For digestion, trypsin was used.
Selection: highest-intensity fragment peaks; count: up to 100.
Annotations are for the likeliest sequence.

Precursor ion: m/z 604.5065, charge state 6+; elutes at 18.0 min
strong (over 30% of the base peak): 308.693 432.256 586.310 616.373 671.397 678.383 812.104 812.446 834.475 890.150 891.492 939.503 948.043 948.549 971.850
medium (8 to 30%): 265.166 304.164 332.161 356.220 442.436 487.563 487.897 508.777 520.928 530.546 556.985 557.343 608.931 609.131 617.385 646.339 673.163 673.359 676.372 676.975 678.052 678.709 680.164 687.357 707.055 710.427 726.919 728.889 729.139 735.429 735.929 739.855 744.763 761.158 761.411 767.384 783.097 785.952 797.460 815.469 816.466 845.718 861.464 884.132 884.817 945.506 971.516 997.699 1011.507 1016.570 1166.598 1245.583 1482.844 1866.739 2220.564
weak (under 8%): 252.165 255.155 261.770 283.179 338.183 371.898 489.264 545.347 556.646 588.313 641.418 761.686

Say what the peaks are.
304.164 = y2 +ER, 432.256 = y3 +K, 545.347 = y4 +L, 616.373 = y5 +A, 308.693 = y5^2, 557.343 = y9^2, 371.898 = y9^3, 671.397 = y11^2 +LD, 735.429 = y12^2 +Q, 785.952 = y13^2 +T, 834.475 = y14^2 +P, 556.646 = y14^3, 891.492 = y15^2 +N, 948.043 = y16^2 +L, 1016.570 = y17^2 +H, 678.052 = y17^3, 707.055 = y18^3 +S, 744.763 = y19^3 +L, 783.097 = y20^3 +D, 812.104 = y21^3 +S, 890.150 = y23^3 +SF, 971.516 = y25^3 +PF, 356.220 = b3 +LLE, 726.919 = y12-NH3^2, 332.161 = PFS internal, 338.183 = LSH internal, 617.385 = y5 isotope, 735.929 = y12^2 isotope, 812.446 = y21^3 isotope, 948.549 = y16^2 isotope, 971.850 = y25^3 isotope

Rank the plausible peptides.
LLELLKPFSFSDLSHLNPTQLDRLLDALKER (firm)

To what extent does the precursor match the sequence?
Theory gives m/z 604.5061; the error is then +0.6 ppm.

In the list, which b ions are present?
b3.